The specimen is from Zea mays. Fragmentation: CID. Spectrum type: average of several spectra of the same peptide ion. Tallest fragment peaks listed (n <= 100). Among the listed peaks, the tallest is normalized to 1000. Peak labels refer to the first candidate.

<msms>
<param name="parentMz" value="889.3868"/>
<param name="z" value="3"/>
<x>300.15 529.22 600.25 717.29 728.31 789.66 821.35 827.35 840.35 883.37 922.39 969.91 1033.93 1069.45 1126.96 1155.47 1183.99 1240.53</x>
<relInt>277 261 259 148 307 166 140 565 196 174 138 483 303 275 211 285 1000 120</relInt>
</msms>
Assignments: 821.35 is y7, 922.39 is y8, 717.29 is y12^2, 840.35 is y14^2, 969.91 is y17^2, 1033.93 is y18^2, 1069.45 is y19^2, 1126.96 is y20^2, 1155.47 is y21^2, 1183.99 is y22^2, 789.66 is y22^3, 1240.53 is y23^2, 827.35 is y23^3, 300.15 is b3, 529.22 is b6, 600.25 is b7, 728.31 is b8, 883.37 is precursor-18^3
First choice: DALGGDAQGAMFVHC(cam)DVTSEEDVSR
Assignment confidence: 0.90
Modifications: carbamidomethylation on C15
Chemical formula: C108H168N32O43S2
Calculated mass: 2665.1384 Da
Share of listed intensity explained: 100%
Cleavages seen: 11 of 24
Residues whose order the peaks leave open: D1-A2, G9-M11, F12-V13, H14-V17, S19-R25